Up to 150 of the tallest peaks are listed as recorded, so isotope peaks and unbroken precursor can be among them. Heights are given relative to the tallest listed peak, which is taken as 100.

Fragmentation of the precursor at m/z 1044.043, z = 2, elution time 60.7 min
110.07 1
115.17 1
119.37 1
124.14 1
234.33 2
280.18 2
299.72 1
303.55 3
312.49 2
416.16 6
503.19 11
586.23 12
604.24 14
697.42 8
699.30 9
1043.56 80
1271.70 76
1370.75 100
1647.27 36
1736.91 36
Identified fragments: 1271.70 [y12]; 1370.75 [y13]; 416.16 [b3]; 503.19 [b4]; 604.24 [b5]; 586.23 [b5-H2O]; 110.07 [Imm-H]
First choice: [Formyl]-YSHSTIVQTSAPIELGSLR
Confidence: 35%

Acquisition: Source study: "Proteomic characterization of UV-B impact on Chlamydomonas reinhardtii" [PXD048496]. Species sampled: Chlamydomonas reinhardtii. Protein digestion was performed with trypsin. Instrument of acquisition: Q Exactive HF.